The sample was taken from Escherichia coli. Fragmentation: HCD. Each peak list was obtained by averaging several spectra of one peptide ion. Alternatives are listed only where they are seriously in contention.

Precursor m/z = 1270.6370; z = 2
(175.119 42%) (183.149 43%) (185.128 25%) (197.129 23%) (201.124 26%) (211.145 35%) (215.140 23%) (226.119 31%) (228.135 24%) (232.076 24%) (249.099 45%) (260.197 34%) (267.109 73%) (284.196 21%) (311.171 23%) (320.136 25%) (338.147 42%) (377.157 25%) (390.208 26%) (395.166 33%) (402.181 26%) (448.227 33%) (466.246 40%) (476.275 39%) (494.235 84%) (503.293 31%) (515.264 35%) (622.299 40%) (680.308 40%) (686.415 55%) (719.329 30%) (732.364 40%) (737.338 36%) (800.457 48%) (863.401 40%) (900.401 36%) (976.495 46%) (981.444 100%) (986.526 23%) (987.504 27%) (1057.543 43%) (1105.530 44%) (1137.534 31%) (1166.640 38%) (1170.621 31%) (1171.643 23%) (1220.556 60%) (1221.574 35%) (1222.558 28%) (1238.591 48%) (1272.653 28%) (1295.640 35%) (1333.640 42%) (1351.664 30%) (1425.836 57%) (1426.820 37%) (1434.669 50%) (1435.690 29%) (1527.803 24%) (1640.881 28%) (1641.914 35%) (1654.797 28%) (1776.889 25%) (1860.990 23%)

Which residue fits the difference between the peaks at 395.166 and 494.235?
Measured gap 99.069 versus residue mass 99.068: a match to valine (V).

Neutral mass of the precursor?
That works out to 2539.259 Da: (m/z − 1.00728) × 2.

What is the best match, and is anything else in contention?
EHAGVWGYLN[Deamidated]ELLAADNPISELK, high, 98%

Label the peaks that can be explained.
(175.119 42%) [unknown] (183.149 43%) [unknown] (185.128 25%) [unknown] (197.129 23%) [unknown] (201.124 26%) [unknown] (211.145 35%) [unknown] (215.140 23%) [unknown] (226.119 31%) [unknown] (228.135 24%) [internal AGV] (232.076 24%) [unknown] (249.099 45%) [b2-18] (260.197 34%) [y2] (267.109 73%) [b2] (284.196 21%) [unknown] (311.171 23%) [unknown] (320.136 25%) [b3-18] (338.147 42%) [b3] (377.157 25%) [b4-18] (390.208 26%) [unknown] (395.166 33%) [b4] (402.181 26%) [unknown] (448.227 33%) [unknown] (466.246 40%) [a5] (476.275 39%) [y4] (494.235 84%) [b5] (503.293 31%) [unknown] (515.264 35%) [unknown] (622.299 40%) [unknown] (680.308 40%) [b6] (686.415 55%) [y6] (719.329 30%) [b7-18] (732.364 40%) [unknown] (737.338 36%) [b7] (800.457 48%) [y7] (863.401 40%) [unknown] (900.401 36%) [b8] (976.495 46%) [b18^2+] (981.444 100%) [unknown] (986.526 23%) [y9] (987.504 27%) [unknown] (1057.543 43%) [y10] (1105.530 44%) [unknown] (1137.534 31%) [unknown] (1166.640 38%) [unknown] (1170.621 31%) [y11] (1171.643 23%) [y11 isotope] (1220.556 60%) [unknown] (1221.574 35%) [unknown] (1222.558 28%) [unknown] (1238.591 48%) [unknown] (1272.653 28%) [unknown] (1295.640 35%) [unknown] (1333.640 42%) [unknown] (1351.664 30%) [unknown] (1425.836 57%) [unknown] (1426.820 37%) [unknown] (1434.669 50%) [unknown] (1435.690 29%) [unknown] (1527.803 24%) [y14] (1640.881 28%) [y15] (1641.914 35%) [unknown] (1654.797 28%) [unknown] (1776.889 25%) [unknown] (1860.990 23%) [y17]

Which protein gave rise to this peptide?
N-succinylarginine dihydrolase (astB, P76216), residues 327 to 349.

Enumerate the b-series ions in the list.
b2, b3, b4, b5, b6, b7, b8 and b18.